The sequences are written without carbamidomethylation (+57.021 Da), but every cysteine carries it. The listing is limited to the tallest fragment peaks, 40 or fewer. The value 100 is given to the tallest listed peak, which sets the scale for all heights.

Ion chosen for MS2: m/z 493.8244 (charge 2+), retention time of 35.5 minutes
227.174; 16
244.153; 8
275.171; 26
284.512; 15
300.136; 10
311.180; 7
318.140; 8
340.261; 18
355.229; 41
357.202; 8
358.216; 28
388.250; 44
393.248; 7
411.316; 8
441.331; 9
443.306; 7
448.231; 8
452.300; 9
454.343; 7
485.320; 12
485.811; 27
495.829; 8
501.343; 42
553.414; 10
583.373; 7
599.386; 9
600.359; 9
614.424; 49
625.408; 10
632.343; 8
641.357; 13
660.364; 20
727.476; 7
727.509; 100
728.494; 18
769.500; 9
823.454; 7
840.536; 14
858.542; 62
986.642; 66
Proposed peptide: KMLLLLGAK, probability 0.99
Elemental formula: C46H87N11O10S; Explained intensity: 63%; Bond coverage: 8 of 8; Measured neutral mass: 985.634 Da; Order not shown by the fragments: none
Annotated peaks:
ion	m/z
y7	727.509
parent	986.642
y8	858.542
y6	614.424
y4	388.250
y5	501.343
int. MLL	358.216
y3	275.171
int. LLL	340.261
int. LL	227.174
b8	840.536
parent-17^2	485.320
b7	769.500
b5	599.386

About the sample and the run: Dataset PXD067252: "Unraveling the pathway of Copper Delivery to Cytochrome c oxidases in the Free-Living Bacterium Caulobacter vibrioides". Derived from Caulobacter vibrioides NA1000. Sample details: strain: NA1000; material: whole cells. Proteins were proteolysed with trypsin. MS used: timsTOF Pro.